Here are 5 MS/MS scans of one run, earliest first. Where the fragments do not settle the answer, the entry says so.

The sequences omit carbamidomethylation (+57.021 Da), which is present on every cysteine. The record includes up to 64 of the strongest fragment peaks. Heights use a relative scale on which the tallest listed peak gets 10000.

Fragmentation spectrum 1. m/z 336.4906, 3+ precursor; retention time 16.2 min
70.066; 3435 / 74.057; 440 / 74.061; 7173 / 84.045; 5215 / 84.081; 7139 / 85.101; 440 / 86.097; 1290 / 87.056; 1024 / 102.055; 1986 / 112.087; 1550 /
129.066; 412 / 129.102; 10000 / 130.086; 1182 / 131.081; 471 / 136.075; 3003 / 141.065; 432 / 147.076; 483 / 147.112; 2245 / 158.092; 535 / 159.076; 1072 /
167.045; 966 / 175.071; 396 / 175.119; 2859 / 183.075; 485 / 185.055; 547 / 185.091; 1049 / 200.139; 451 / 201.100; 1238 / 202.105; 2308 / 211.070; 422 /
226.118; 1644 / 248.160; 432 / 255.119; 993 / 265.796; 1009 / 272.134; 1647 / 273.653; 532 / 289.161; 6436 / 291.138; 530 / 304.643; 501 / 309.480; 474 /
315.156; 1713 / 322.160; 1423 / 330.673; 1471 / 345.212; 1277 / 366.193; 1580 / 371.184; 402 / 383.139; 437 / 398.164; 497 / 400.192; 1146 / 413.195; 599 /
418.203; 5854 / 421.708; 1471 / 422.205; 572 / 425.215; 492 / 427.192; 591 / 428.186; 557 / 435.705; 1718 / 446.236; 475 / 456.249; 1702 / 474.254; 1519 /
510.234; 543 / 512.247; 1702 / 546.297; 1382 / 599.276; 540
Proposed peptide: M(ox)EANKENR
Chance of being right: 0.95
Not ruled out: none
Explained peaks:
70.066; 3435 = n/a / 74.057; 440 = n/a / 74.061; 7173 = n/a / 84.045; 5215 = imm(E-H2O) / 84.081; 7139 = imm(K-NH3) / 85.101; 440 = n/a / 86.097; 1290 = n/a / 87.056; 1024 = imm(N) / 102.055; 1986 = imm(E) / 112.087; 1550 = imm(R-NH3) /
129.066; 412 = n/a / 129.102; 10000 = n/a / 130.086; 1182 = n/a / 131.081; 471 = n/a / 136.075; 3003 = n/a / 141.065; 432 = n/a / 147.076; 483 = n/a / 147.112; 2245 = n/a / 158.092; 535 = y1-NH3 / 159.076; 1072 = n/a /
167.045; 966 = n/a / 175.071; 396 = n/a / 175.119; 2859 = y1 / 183.075; 485 = n/a / 185.055; 547 = n/a / 185.091; 1049 = n/a / 200.139; 451 = n/a / 201.100; 1238 = n/a / 202.105; 2308 = n/a / 211.070; 422 = n/a /
226.118; 1644 = n/a / 248.160; 432 = n/a / 255.119; 993 = n/a / 265.796; 1009 = n/a / 272.134; 1647 = y2-NH3 / 273.653; 532 = y4++ / 289.161; 6436 = y2 / 291.138; 530 = n/a / 304.643; 501 = n/a / 309.480; 474 = n/a /
315.156; 1713 = parent-CH4SO+++ / 322.160; 1423 = y5-NH3++ / 330.673; 1471 = y5++ / 345.212; 1277 = n/a / 366.193; 1580 = y6++ / 371.184; 402 = n/a / 383.139; 437 = n/a / 398.164; 497 = b4-CH4SO / 400.192; 1146 = y3-H2O / 413.195; 599 = n/a /
418.203; 5854 = y3 / 421.708; 1471 = y7-H2O++ / 422.205; 572 = y7-NH3++ / 425.215; 492 = n/a / 427.192; 591 = n/a / 428.186; 557 = n/a / 435.705; 1718 = n/a / 446.236; 475 = n/a / 456.249; 1702 = n/a / 474.254; 1519 = n/a /
510.234; 543 = n/a / 512.247; 1702 = n/a / 546.297; 1382 = y4 / 599.276; 540 = n/a

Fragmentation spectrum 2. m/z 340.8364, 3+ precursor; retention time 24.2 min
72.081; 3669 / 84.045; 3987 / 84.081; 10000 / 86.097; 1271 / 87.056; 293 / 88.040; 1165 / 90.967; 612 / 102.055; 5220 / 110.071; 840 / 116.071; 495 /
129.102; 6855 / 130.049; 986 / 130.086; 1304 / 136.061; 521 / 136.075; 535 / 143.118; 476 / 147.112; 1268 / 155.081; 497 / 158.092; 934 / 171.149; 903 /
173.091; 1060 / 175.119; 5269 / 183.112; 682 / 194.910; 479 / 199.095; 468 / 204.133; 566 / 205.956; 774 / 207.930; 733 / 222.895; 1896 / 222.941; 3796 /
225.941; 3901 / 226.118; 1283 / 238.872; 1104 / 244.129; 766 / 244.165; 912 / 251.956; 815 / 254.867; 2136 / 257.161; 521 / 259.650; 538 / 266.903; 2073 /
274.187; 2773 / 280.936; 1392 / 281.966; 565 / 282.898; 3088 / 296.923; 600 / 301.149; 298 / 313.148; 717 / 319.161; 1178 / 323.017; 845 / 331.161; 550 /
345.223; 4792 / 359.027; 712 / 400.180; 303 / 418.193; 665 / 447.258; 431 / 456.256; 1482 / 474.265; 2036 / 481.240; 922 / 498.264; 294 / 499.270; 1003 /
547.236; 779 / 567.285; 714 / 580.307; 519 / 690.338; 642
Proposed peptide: DKSSEEAVR
Chance of being right: 0.98
Not ruled out: none
Explained peaks:
72.081; 3669 = imm(V) / 84.045; 3987 = imm(E-H2O) / 84.081; 10000 = imm(K-NH3) / 86.097; 1271 = n/a / 87.056; 293 = n/a / 88.040; 1165 = a1 / 90.967; 612 = n/a / 102.055; 5220 = imm(E) / 110.071; 840 = n/a / 116.071; 495 = n/a /
129.102; 6855 = n/a / 130.049; 986 = n/a / 130.086; 1304 = n/a / 136.061; 521 = n/a / 136.075; 535 = n/a / 143.118; 476 = n/a / 147.112; 1268 = n/a / 155.081; 497 = n/a / 158.092; 934 = y1-NH3 / 171.149; 903 = n/a /
173.091; 1060 = n/a / 175.119; 5269 = y1 / 183.112; 682 = n/a / 194.910; 479 = n/a / 199.095; 468 = n/a / 204.133; 566 = n/a / 205.956; 774 = n/a / 207.930; 733 = n/a / 222.895; 1896 = n/a / 222.941; 3796 = n/a /
225.941; 3901 = n/a / 226.118; 1283 = b2-H2O / 238.872; 1104 = n/a / 244.129; 766 = b2 / 244.165; 912 = n/a / 251.956; 815 = n/a / 254.867; 2136 = n/a / 257.161; 521 = y2-NH3 / 259.650; 538 = n/a / 266.903; 2073 = n/a /
274.187; 2773 = y2 / 280.936; 1392 = n/a / 281.966; 565 = n/a / 282.898; 3088 = n/a / 296.923; 600 = n/a / 301.149; 298 = n/a / 313.148; 717 = b3-H2O / 319.161; 1178 = n/a / 323.017; 845 = n/a / 331.161; 550 = b3 /
345.223; 4792 = y3 / 359.027; 712 = n/a / 400.180; 303 = b4-H2O / 418.193; 665 = b4 / 447.258; 431 = n/a / 456.256; 1482 = y4-H2O / 474.265; 2036 = y4 / 481.240; 922 = n/a / 498.264; 294 = n/a / 499.270; 1003 = n/a /
547.236; 779 = b5 / 567.285; 714 = n/a / 580.307; 519 = n/a / 690.338; 642 = y6

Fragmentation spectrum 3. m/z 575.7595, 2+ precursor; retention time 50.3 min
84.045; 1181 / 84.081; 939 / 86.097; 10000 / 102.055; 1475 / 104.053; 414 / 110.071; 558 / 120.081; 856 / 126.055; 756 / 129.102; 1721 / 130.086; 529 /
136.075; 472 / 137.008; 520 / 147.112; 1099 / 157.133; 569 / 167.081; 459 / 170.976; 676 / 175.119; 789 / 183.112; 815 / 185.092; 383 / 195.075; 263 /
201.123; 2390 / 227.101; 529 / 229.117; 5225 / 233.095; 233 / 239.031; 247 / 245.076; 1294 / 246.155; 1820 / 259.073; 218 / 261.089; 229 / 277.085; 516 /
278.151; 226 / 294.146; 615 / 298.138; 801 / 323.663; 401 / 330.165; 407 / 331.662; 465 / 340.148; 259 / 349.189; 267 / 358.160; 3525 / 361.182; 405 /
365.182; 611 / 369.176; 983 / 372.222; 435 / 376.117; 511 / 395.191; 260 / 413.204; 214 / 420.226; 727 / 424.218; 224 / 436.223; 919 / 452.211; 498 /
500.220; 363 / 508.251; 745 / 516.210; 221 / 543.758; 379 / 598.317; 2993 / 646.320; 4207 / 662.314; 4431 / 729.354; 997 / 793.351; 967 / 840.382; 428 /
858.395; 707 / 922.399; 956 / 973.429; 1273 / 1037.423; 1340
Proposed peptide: IDEMPEAAM(ox)K
Chance of being right: 0.75
Not ruled out: IDEM(ox)PEAAMK (confidence 0.20)
Explained peaks, assuming the first:
84.045; 1181 = imm(E-H2O) / 84.081; 939 = imm(K-NH3) / 86.097; 10000 = imm(L/I) / 102.055; 1475 = imm(E) / 104.053; 414 = imm(M) / 110.071; 558 = n/a / 120.081; 856 = n/a / 126.055; 756 = n/a / 129.102; 1721 = y1-H2O / 130.086; 529 = y1-NH3 /
136.075; 472 = n/a / 137.008; 520 = n/a / 147.112; 1099 = y1 / 157.133; 569 = n/a / 167.081; 459 = n/a / 170.976; 676 = n/a / 175.119; 789 = n/a / 183.112; 815 = n/a / 185.092; 383 = n/a / 195.075; 263 = n/a /
201.123; 2390 = a2 / 227.101; 529 = internal-PE / 229.117; 5225 = b2 / 233.095; 233 = internal-EM-CO / 239.031; 247 = n/a / 245.076; 1294 = internal-DE / 246.155; 1820 = n/a / 259.073; 218 = n/a / 261.089; 229 = internal-EM / 277.085; 516 = n/a /
278.151; 226 = n/a / 294.146; 615 = y2 / 298.138; 801 = internal-PEA / 323.663; 401 = n/a / 330.165; 407 = a3 / 331.662; 465 = y6++ / 340.148; 259 = b3-H2O / 349.189; 267 = n/a / 358.160; 3525 = b3 / 361.182; 405 = n/a /
365.182; 611 = y3 / 369.176; 983 = internal-PEAA / 372.222; 435 = y4-CH4SO / 376.117; 511 = internal-DEM / 395.191; 260 = n/a / 413.204; 214 = n/a / 420.226; 727 = n/a / 424.218; 224 = n/a / 436.223; 919 = y4 / 452.211; 498 = n/a /
500.220; 363 = n/a / 508.251; 745 = n/a / 516.210; 221 = internal-PEAAM(ox) / 543.758; 379 = parent-CH4SO++ / 598.317; 2993 = y6-CH4SO / 646.320; 4207 = n/a / 662.314; 4431 = y6 / 729.354; 997 = y7-CH4SO / 793.351; 967 = y7 / 840.382; 428 = n/a /
858.395; 707 = y8-CH4SO / 922.399; 956 = y8 / 973.429; 1273 = y9-CH4SO / 1037.423; 1340 = y9

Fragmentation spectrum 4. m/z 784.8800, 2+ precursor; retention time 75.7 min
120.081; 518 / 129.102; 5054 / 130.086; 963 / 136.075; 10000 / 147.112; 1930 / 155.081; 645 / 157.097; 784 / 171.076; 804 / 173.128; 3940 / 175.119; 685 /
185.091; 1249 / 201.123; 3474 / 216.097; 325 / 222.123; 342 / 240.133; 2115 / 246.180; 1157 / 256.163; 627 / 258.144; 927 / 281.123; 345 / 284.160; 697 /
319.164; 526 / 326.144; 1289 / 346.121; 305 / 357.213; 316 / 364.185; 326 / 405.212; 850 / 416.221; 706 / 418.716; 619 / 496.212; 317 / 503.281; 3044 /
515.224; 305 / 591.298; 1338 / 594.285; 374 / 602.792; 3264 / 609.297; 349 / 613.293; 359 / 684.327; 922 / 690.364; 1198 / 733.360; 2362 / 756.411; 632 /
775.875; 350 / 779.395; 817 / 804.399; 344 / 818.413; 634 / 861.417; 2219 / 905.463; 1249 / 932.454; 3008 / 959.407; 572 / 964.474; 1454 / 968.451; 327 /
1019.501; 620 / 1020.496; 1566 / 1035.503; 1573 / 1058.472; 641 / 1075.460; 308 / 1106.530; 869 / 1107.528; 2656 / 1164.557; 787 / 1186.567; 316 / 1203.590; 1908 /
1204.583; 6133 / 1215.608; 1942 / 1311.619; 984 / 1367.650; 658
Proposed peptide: EKFEAGQFEPSTAK
Chance of being right: 0.99
Not ruled out: none
Explained peaks:
120.081; 518 = imm(F) / 129.102; 5054 = y1-H2O / 130.086; 963 = y1-NH3 / 136.075; 10000 = n/a / 147.112; 1930 = y1 / 155.081; 645 = n/a / 157.097; 784 = n/a / 171.076; 804 = n/a / 173.128; 3940 = n/a / 175.119; 685 = n/a /
185.091; 1249 = n/a / 201.123; 3474 = y2-NH3 / 216.097; 325 = n/a / 222.123; 342 = n/a / 240.133; 2115 = b2-H2O / 246.180; 1157 = n/a / 256.163; 627 = n/a / 258.144; 927 = b2 / 281.123; 345 = n/a / 284.160; 697 = n/a /
319.164; 526 = n/a / 326.144; 1289 = n/a / 346.121; 305 = n/a / 357.213; 316 = n/a / 364.185; 326 = n/a / 405.212; 850 = b3 / 416.221; 706 = n/a / 418.716; 619 = n/a / 496.212; 317 = n/a / 503.281; 3044 = y5 /
515.224; 305 = n/a / 591.298; 1338 = n/a / 594.285; 374 = n/a / 602.792; 3264 = n/a / 609.297; 349 = n/a / 613.293; 359 = n/a / 684.327; 922 = n/a / 690.364; 1198 = n/a / 733.360; 2362 = n/a / 756.411; 632 = n/a /
775.875; 350 = parent-H2O++ / 779.395; 817 = y7 / 804.399; 344 = n/a / 818.413; 634 = n/a / 861.417; 2219 = n/a / 905.463; 1249 = n/a / 932.454; 3008 = n/a / 959.407; 572 = n/a / 964.474; 1454 = y9 / 968.451; 327 = n/a /
1019.501; 620 = n/a / 1020.496; 1566 = n/a / 1035.503; 1573 = y10 / 1058.472; 641 = n/a / 1075.460; 308 = n/a / 1106.530; 869 = n/a / 1107.528; 2656 = n/a / 1164.557; 787 = y11 / 1186.567; 316 = n/a / 1203.590; 1908 = n/a /
1204.583; 6133 = n/a / 1215.608; 1942 = n/a / 1311.619; 984 = y12 / 1367.650; 658 = n/a
Likely also present: SLYPSNSQVSEEVK/2 at m/z 783.89, with y2 (246.18), b3 (364.19), y5 (591.30), y6 (690.36), y9 (1019.50), y10 (1106.53)

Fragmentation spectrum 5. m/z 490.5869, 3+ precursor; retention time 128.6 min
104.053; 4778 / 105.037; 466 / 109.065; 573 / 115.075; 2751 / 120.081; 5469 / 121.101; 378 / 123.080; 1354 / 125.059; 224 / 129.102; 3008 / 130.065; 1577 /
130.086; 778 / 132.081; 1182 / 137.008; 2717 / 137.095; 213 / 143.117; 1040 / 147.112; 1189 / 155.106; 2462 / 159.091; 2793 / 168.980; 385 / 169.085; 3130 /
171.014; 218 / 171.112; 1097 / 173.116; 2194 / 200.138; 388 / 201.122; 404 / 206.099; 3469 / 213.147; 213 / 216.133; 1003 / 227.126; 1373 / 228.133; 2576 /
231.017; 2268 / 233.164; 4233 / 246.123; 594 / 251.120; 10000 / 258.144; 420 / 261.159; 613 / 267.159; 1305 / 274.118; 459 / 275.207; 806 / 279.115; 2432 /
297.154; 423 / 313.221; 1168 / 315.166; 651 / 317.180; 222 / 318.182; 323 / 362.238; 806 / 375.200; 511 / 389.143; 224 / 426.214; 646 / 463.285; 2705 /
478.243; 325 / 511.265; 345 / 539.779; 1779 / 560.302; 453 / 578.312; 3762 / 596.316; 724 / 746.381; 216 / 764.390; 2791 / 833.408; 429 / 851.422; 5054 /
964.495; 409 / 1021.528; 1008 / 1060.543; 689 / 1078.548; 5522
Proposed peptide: MFIGGLSWDTSKK
Chance of being right: 0.99
Not ruled out: none
Explained peaks:
104.053; 4778 = imm(M) / 105.037; 466 = n/a / 109.065; 573 = n/a / 115.075; 2751 = n/a / 120.081; 5469 = imm(F) / 121.101; 378 = n/a / 123.080; 1354 = n/a / 125.059; 224 = n/a / 129.102; 3008 = y1-H2O / 130.065; 1577 = n/a /
130.086; 778 = y1-NH3 / 132.081; 1182 = n/a / 137.008; 2717 = n/a / 137.095; 213 = n/a / 143.117; 1040 = internal-IG-CO / 147.112; 1189 = y1 / 155.106; 2462 = n/a / 159.091; 2793 = imm(W) / 168.980; 385 = n/a / 169.085; 3130 = n/a /
171.014; 218 = n/a / 171.112; 1097 = internal-IG / 173.116; 2194 = n/a / 200.138; 388 = n/a / 201.122; 404 = internal-LS / 206.099; 3469 = n/a / 213.147; 213 = n/a / 216.133; 1003 = internal-SK / 227.126; 1373 = n/a / 228.133; 2576 = internal-IGG /
231.017; 2268 = n/a / 233.164; 4233 = internal-FI-CO / 246.123; 594 = internal-SW-CO / 251.120; 10000 = a2 / 258.144; 420 = internal-GLS / 261.159; 613 = internal-FI / 267.159; 1305 = n/a / 274.118; 459 = internal-SW / 275.207; 806 = y2 / 279.115; 2432 = b2 /
297.154; 423 = n/a / 313.221; 1168 = n/a / 315.166; 651 = internal-GGLS / 317.180; 222 = internal-TSK / 318.182; 323 = internal-FIG / 362.238; 806 = y3 / 375.200; 511 = internal-FIGG / 389.143; 224 = internal-SWD / 426.214; 646 = y7++ / 463.285; 2705 = y4 /
478.243; 325 = n/a / 511.265; 345 = y9++ / 539.779; 1779 = y10++ / 560.302; 453 = y5-H2O / 578.312; 3762 = y5 / 596.316; 724 = y11++ / 746.381; 216 = y6-H2O / 764.390; 2791 = y6 / 833.408; 429 = y7-H2O / 851.422; 5054 = y7 /
964.495; 409 = n/a / 1021.528; 1008 = y9 / 1060.543; 689 = y10-H2O / 1078.548; 5522 = y10

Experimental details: Species in the dataset: Macaca mulatta and Rattus norvegicus. Recorded for this sample: material: dorsolateral prefrontal cortex; time: 15.5 years of age; age group: young; extract: heat-stable fraction, total lysate (unenriched). Digestion: trypsin. Instrument for these spectra: Q Exactive.